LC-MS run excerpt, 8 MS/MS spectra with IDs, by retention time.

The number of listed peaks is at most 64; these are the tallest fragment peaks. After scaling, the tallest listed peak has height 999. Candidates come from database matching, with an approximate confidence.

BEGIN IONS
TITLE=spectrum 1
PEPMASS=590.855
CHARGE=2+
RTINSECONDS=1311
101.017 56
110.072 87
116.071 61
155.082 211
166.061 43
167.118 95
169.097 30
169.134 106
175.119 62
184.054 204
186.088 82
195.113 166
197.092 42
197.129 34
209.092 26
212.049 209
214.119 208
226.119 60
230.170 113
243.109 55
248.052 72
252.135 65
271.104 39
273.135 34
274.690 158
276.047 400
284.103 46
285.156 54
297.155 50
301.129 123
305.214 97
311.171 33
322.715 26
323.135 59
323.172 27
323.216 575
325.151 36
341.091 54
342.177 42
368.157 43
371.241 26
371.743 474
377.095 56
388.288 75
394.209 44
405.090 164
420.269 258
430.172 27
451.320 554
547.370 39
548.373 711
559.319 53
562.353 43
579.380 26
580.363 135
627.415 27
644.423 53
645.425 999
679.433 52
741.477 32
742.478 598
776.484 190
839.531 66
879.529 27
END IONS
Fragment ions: 451.320 y1, 548.373 y2, 645.425 y3, 742.478 y4, 371.743 y4++, 839.531 y5, 420.269 y5++, 214.119 b2, 285.156 b3, 342.177 b4, 627.415 y3-H2O, 879.529 y6-NH3, 197.092 b2-NH3, 325.151 b4-NH3, 155.082 internal-GP, 167.118 internal-PP-CO, 186.088 internal-NA, 195.113 internal-PP, 226.119 internal-AGP, 243.109 internal-NAG, 252.135 internal-GPP, 323.172 internal-AGPP, 305.214 tag ion
Possible identities:
#1 VNAGPPPPK[+304.2071] (confidence 99%)
Backbone bonds with an ion: 7 of 8

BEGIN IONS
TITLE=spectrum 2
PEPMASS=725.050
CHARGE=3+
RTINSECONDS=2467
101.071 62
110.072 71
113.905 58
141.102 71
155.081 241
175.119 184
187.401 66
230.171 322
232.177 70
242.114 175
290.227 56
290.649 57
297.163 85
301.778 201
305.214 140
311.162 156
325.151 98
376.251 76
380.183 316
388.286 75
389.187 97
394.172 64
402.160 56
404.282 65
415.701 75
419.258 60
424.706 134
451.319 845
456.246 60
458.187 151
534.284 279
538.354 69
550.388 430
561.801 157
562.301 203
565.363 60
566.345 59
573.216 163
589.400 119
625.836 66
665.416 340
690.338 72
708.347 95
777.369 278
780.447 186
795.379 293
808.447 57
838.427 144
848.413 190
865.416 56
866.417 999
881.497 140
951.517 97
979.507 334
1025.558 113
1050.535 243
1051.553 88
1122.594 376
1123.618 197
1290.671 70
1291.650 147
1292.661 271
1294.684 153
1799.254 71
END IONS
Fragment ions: 451.319 y1, 550.388 y2, 665.416 y3, 780.447 y4, 881.497 y5, 1122.594 y8, 561.801 y8++, 419.258 b1, 534.284 b2, 708.347 b4, 795.379 b5, 866.417 b6, 979.507 b7, 1050.535 b8, 1291.650 b11, 690.338 b4-H2O, 777.369 b5-H2O, 848.413 b6-H2O, 838.427 a6, 155.081 internal-PG, 242.114 internal-PGS, 458.187 internal-PGSTD, 573.216 internal-PGSTDD, 305.214 tag ion, 562.301 y8++ isotope, 1292.661 b11 isotope
Possible identities:
#1 [+304.2071]-NDSSSAIAPGSTDDVK[+304.2071] at M+1 (confidence 99%)
Backbone bonds with an ion: 12 of 15

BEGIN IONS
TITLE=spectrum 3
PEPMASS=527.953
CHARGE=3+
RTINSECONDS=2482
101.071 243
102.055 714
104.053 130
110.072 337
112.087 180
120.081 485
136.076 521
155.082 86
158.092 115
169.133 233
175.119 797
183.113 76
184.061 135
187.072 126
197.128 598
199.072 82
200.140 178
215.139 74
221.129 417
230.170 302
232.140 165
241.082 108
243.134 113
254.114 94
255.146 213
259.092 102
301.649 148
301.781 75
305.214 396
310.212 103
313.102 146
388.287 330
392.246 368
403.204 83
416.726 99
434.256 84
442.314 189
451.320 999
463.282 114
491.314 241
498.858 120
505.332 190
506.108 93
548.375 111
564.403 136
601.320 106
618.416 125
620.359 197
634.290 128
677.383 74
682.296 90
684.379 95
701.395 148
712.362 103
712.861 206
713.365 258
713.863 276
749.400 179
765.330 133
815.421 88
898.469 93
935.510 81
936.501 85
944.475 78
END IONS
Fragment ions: 175.119 y1, 416.726 y6++, 392.246 b1, 491.314 b2, 620.359 b3, 749.400 b4, 158.092 y1-NH3, 684.379 y5-NH3, 815.421 y6-NH3, 101.071 imm. Q, 102.055 imm. E, 104.053 imm. M, 112.087 imm. R-NH3, 305.214 tag ion
Possible identities:
#1 [+304.2071]-SVEEMEQIRR at M+1 (confidence 99%)
Backbone bonds with an ion: 5 of 9

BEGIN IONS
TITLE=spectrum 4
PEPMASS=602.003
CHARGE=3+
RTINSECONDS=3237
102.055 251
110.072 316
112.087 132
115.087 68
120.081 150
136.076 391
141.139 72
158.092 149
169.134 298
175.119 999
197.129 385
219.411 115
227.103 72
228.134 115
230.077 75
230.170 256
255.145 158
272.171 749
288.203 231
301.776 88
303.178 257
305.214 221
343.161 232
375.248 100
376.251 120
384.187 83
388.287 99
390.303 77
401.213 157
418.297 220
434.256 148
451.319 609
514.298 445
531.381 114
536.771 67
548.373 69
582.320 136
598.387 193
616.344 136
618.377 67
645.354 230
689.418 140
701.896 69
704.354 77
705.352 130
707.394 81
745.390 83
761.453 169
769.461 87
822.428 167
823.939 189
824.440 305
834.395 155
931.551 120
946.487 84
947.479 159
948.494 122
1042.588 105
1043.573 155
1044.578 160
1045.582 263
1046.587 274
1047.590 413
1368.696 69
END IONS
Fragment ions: 175.119 y1, 401.213 y3, 514.298 y4, 536.771 y9++, 418.297 b1, 531.381 b2, 645.354 b9++, 701.896 b10++, 158.092 y1-NH3, 384.187 y3-NH3, 390.303 a1, 102.055 imm. E, 112.087 imm. R-NH3, 305.214 tag ion
Possible identities:
#1 [+304.2071]-ILAESAREDLPER at M+1 (confidence 95%)
Backbone bonds with an ion: 6 of 12

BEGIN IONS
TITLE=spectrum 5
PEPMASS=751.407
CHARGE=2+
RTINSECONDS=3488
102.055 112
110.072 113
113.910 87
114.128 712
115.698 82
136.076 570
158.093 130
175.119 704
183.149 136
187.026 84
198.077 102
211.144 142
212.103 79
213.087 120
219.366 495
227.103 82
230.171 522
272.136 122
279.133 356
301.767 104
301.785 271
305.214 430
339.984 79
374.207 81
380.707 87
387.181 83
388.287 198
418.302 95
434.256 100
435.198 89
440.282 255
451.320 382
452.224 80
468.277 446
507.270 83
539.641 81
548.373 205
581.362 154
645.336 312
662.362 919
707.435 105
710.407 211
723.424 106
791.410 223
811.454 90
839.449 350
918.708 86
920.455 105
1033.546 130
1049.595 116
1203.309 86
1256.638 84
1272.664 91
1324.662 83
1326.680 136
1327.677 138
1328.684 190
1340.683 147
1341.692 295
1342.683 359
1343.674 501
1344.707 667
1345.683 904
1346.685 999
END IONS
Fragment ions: 175.119 y1, 452.224 y3, 662.362 y5, 791.410 y6, 920.455 y7, 1033.546 y8, 468.277 b1, 581.362 b2, 710.407 b3, 839.449 b4, 1049.595 b6, 1326.680 b8, 158.093 y1-NH3, 272.136 y2-NH3, 435.198 y3-NH3, 645.336 y5-NH3, 440.282 a1, 811.454 a4, 374.207 internal-PLY, 102.055 imm. E, 136.076 imm. Y, 305.214 tag ion, 1327.677 b8 isotope, 1328.684 b8 2nd isotope
Possible identities:
#1 [+304.2071]-YIEEPLYNR at M+1 (confidence 99%)
Backbone bonds with an ion: 6 of 8

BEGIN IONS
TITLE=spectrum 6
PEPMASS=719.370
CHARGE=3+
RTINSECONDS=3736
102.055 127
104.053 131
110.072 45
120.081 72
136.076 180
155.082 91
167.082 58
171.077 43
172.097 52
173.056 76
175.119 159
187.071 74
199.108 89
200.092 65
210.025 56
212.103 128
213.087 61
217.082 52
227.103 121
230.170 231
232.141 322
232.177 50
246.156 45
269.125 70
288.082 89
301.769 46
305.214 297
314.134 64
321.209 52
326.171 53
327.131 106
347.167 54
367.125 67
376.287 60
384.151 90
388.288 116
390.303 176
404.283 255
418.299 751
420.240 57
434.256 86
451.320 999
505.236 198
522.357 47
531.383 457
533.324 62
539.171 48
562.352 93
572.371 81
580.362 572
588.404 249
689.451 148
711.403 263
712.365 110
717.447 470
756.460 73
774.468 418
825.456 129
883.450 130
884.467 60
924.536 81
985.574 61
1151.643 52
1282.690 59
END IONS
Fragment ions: 451.320 y1, 580.362 y2, 711.403 y3, 883.450 y5, 418.299 b1, 531.383 b2, 588.404 b3, 717.447 b4, 774.468 b5, 562.352 y2-H2O, 756.460 b5-H2O, 390.303 a1, 689.451 a4, 155.082 internal-GP, 173.056 internal-DG, 187.071 internal-GE, 212.103 internal-PN, 269.125 internal-GPN, 288.082 internal-DGD, 327.131 internal-PND, 384.151 internal-GPND, 102.055 imm. E, 104.053 imm. M, 305.214 tag ion
Possible identities:
#1 [+304.2071]-LLGEGPNDGDGDMEK[+304.2071] at M+1 (confidence 99%)
Backbone bonds with an ion: 9 of 14

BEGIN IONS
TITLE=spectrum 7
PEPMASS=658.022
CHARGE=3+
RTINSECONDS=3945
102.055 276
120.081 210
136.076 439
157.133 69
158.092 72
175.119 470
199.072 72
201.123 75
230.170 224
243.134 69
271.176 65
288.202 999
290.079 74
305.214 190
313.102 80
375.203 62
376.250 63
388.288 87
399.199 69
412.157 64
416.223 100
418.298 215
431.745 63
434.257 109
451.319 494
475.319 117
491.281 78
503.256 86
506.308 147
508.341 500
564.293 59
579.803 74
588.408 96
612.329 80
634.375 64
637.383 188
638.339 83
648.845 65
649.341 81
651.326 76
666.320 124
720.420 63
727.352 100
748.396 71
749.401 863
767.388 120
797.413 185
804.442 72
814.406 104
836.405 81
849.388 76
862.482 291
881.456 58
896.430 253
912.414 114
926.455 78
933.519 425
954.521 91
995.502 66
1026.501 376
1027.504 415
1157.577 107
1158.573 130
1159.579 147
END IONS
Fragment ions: 451.319 y1, 508.341 y2, 637.383 y3, 797.413 y4, 926.455 y5, 612.329 y8++, 418.298 b1, 634.375 b3, 749.401 b4, 862.482 b5, 933.519 b6, 102.055 imm. E, 305.214 tag ion
Possible identities:
#1 [+304.2071]-ISEDIALEC[+57.0215]EGK[+304.2071] (confidence 99%)
Backbone bonds with an ion: 10 of 11 | Taxon: Arabidopsis thaliana | Cleavage: one end was not made by the enzyme

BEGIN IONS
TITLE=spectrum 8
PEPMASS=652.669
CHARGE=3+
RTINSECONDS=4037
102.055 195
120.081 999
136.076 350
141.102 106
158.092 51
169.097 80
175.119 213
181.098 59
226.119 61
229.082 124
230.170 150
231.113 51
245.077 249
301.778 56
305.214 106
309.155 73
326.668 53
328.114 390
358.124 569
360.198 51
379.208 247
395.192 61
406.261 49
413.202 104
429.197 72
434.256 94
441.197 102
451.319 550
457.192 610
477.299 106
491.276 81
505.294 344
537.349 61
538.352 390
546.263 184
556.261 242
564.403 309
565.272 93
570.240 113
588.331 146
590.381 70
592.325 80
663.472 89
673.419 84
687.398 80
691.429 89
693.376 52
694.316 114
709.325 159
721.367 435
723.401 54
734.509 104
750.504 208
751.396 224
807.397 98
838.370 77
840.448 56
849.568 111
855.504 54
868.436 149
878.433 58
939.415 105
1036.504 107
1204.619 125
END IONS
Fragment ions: 175.119 y1, 379.208 y3, 565.272 y5, 694.316 y6, 807.397 y7, 878.433 y8, 1036.504 y10, 434.256 b1, 505.294 b2, 751.396 b4, 158.092 y1-NH3, 588.331 b3-CH4SO, 687.398 b4-CH4SO, 406.261 a1, 477.299 a2, 723.401 a4, 226.119 internal-PAG, 429.197 internal-LEAD, 102.055 imm. E, 120.081 imm. F, 305.214 tag ion
Possible identities:
#1 [+304.2071]-EAM[+15.9949]VPAGTALEADFGR at M+1 (confidence 99%)
Backbone bonds with an ion: 10 of 15 | Taxon: Arabidopsis thaliana

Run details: Species of origin: Arabidopsis thaliana. The study asks how autophagy contributes to acquired thermotolerance in Arabidopsis lacking the HSP70 co-chaperone FES1a. atg7 and atg7 fes1a seedlings were heat-acclimated, exposed to lethal heat stress and allowed to recover for 24 h, with unstressed seedlings as controls, in three biological replicates. Proteomes were compared by TMT quantitative proteomics. Nine-day-old seedlings were lysed in SDT buffer, digested with trypsin by FASP, and 100 µg peptides per sample were TMT-labelled. The pooled peptides were fractionated and analysed by LC-MS/MS on a Q Exactive HF. The sample: material: seedlings; medium: MS solid medium. Protease used: trypsin. Peptides were fragmented with HCD and the spectra were recorded on Q Exactive HF.